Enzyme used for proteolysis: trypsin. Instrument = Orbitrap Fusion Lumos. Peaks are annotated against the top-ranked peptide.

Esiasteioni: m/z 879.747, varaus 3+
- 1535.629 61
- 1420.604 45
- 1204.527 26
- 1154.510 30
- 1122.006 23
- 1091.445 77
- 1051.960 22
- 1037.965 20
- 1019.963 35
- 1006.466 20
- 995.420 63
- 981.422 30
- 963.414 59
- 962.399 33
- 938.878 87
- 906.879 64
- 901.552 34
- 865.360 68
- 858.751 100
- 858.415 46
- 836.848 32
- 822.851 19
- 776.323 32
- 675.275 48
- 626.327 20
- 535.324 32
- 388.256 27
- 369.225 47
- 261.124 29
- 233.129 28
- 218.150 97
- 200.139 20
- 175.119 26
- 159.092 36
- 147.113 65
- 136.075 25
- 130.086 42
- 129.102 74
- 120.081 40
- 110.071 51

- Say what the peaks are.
  147.113: y1; 218.150: y2; 388.256: y4; 535.324: y5; 675.275: b5; 776.323: b6; 962.399: b7; 1091.445: b8; 1204.527: b9; 1420.604: b11; 1535.629: b12; 836.848: b13++; 865.360: b14++; 938.878: b15++; 995.420: b16++; 1051.960: b17++; 129.102: y1-H2O; 130.086: y1-NH3; 200.139: y2-H2O; 901.552: y9-CH4SO; 858.415: precursor-CH4SO+++; 110.071: immonium H; 120.081: immonium F; 136.075: immonium Y; 159.092: immonium W; 858.751: precursor-CH4SO+++ 13C

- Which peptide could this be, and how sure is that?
  [-17.0265]-QERYDTWELTDDHGM[+15.9949]LIFGIAK
Match confidence: very high, 99%

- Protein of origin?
  Aminopeptidase (CTM62_00280, A0A2D3L420), residues 325 to 346 (shared; other genes: 5).

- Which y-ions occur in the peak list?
  y1, y2, y4 and y5.